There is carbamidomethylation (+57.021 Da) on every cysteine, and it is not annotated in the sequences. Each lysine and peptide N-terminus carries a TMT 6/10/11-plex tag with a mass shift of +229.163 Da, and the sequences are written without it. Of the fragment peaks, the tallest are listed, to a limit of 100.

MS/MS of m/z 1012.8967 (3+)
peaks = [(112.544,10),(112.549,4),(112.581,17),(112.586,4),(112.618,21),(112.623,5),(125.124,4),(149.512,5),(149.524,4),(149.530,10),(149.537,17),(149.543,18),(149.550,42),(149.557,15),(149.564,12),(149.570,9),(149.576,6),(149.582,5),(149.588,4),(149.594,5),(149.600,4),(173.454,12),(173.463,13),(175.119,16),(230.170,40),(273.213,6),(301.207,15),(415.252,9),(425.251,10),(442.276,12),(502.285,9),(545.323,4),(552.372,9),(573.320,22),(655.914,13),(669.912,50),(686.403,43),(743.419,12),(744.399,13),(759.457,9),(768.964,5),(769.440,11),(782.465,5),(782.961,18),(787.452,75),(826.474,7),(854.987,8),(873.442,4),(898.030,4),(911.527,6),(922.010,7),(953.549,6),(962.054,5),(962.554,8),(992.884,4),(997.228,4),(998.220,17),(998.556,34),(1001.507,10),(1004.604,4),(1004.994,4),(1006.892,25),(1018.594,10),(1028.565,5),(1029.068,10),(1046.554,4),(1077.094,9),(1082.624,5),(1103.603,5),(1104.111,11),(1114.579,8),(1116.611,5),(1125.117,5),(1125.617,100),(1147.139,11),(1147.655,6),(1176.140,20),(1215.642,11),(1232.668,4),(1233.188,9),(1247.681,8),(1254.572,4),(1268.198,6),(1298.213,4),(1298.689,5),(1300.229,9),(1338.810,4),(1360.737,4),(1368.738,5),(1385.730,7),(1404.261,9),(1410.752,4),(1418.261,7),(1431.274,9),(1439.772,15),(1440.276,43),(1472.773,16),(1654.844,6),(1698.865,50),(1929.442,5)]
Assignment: ANSALTPPKPESGLTLQESNTPGLR
Confidence in the match: high
Calculated mass: 3035.6657 Da; Precursor mass error: +0.8 ppm; Intensity explained: 58%; Backbone bonds with an ion: 20 of 24; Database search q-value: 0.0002; Protein match: Specifically androgen-regulated gene protein (SARG, Q9BW04); Residues: 451-475; Organism: Homo sapiens; Precursor neutral mass: 3035.668 Da; Residues whose order the peaks leave open: P10-E11, S19-N20, P22-L24
Matched peaks: y1 at 175.12; y4 at 442.28; y7 at 744.40; y8 at 873.44; y9 at 1001.51; y10 at 1114.58; y11 at 1215.64; y13 at 1385.73; y14 at 1472.77; y16 at 1698.87; y17++ at 1028.57; y18++ at 1077.09; y19++ at 1125.62; y20++ at 1176.14; y22++ at 1268.20; y24++ at 1368.74; b1 at 301.21; b2 at 415.25; b3 at 502.29; b4 at 573.32; b5 at 686.40; b6 at 787.45; b9 at 1338.81; b9++ at 669.91; b11++ at 782.96; b12++ at 826.47; b13++ at 854.99; b14++ at 911.53; b15++ at 962.05; b16++ at 1018.59; b17++ at 1082.62; b18++ at 1147.14; b20++ at 1247.68; b21++ at 1298.21; y4-NH3 at 425.25; y19-H2O++ at 1116.61; b6-H2O at 769.44; a1 at 273.21; a4 at 545.32; a6 at 759.46; precursor-H2O+++ at 1006.89; int PPK at 552.37; cleaved tag at 230.17; b15++ 13C at 962.55; y17++ 13C at 1029.07

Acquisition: The sample comes from Homo sapiens. The protease here was trypsin. The measurements used Orbitrap Fusion as the mass spectrometer and HCD for fragmentation.